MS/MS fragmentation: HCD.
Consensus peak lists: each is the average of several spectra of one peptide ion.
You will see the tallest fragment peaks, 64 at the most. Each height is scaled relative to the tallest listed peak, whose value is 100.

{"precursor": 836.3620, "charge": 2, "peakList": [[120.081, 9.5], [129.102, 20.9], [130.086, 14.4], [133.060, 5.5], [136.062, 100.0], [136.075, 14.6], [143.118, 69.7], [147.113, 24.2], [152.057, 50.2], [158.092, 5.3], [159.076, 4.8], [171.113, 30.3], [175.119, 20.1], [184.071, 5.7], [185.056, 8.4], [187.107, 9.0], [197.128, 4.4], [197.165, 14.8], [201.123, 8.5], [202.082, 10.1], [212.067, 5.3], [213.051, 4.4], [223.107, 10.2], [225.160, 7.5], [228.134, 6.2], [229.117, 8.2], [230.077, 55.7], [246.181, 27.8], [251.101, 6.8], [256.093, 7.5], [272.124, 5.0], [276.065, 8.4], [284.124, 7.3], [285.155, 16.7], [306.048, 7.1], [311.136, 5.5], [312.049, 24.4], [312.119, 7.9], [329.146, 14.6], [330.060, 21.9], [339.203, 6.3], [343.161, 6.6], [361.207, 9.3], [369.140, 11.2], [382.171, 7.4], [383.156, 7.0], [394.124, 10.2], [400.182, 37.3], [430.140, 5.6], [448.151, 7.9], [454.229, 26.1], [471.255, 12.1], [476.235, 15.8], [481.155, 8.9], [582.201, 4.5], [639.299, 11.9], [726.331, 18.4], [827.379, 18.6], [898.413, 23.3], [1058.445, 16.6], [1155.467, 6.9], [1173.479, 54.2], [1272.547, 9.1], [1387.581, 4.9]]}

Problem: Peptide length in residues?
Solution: Residue count: 15.

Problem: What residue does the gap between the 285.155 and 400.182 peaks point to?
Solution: The residue matching the gap of 115.027 is aspartate (D), residue mass 115.027.

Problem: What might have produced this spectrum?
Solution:
- GLNDVN(deam)C(cam)ATSYDDVK (confidence 0.99)

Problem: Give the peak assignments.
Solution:
mz,ion
143.118,a(2)
230.077,ND internal
1173.479,y(10)
400.182,b(4)
171.113,b(2)
246.181,y(2)
147.113,y(1)
898.413,y(8)
129.102,y(1)-H2O
827.379,y(7)
726.331,y(6)
285.155,b(3)
1058.445,y(9)
476.235,y(4)
329.146,NDV internal
136.075,Y immonium
130.086,y(1)-NH3
639.299,y(5)
394.124,YDD internal
223.107,SY-CO internal
202.082,ND-CO internal
361.207,y(3)
1272.547,y(11)
481.155,SYDD internal
276.065,N(deam)C(cam) internal
448.151,N(deam)C(cam)AT internal
382.171,b(4)-H2O
383.156,b(4)-NH3
1155.467,y(10)-H2O
251.101,SY internal
343.161,LND internal
228.134,LN internal